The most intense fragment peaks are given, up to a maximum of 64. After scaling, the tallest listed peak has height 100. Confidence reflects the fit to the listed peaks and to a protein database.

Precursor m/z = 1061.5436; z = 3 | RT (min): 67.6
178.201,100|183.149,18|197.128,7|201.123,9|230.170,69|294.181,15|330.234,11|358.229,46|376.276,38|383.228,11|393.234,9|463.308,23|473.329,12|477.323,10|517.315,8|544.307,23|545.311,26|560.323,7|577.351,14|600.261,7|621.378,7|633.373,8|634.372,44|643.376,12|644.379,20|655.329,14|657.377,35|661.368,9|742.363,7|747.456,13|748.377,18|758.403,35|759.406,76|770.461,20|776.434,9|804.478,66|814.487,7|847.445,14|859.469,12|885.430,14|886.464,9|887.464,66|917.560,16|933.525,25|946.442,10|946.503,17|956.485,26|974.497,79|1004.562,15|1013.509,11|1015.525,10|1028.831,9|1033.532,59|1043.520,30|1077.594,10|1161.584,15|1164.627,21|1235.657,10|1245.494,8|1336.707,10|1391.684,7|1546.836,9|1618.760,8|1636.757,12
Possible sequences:
  VPVLDHWWQTETGSPITASC(cam)IGLGNSK(tmt) (99%)
Elemental formula: C139[13C]4H221N36[15N]O43S | Explained intensity: 42% | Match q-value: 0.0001 | Source protein: Acyl-CoA synthetase short-chain family member 3, mitochondrial (Acss3, Q14DH7) | Protein's organism: Mus musculus | Precursor neutral mass: 3181.609 Da | Residues whose order the peaks leave open: V1-P2, V3-H6, T10-E11, T12-S14, P15-I16
Explained peaks:
y1: 376.276
y2: 463.308
y3: 577.351
y4: 634.372
y5: 747.456
y6: 804.478
y7: 917.560
y8: 1077.594
y9: 1164.627
y10: 1235.657
y11: 1336.707
y13: 1546.836
b2: 197.128
b6: 661.368
b7: 847.445
b8: 1033.532
b9: 1161.584
b11: 1391.684
b14: 1636.757
y3-NH3: 560.323
y16-H2O 2+: 887.464
b8-H2O: 1015.525
b14-H2O: 1618.760
a6: 633.373
int(PITA): 383.228
int(PVLDHW): 748.377
whole tag: 230.170

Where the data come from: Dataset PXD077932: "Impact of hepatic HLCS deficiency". Species of origin: Mus musculus. Experimental condition: run type: fraction series; material: liver; genotype: Hlcs floxed; time: 24 h fasted; tmt mix: eGFP-injected control and iCre-injected Hlcs liver knockout; fraction: 7. The proteins underwent trypsin digestion. The mass spectrometer used was Orbitrap Fusion Lumos, with HCD as the fragmentation method.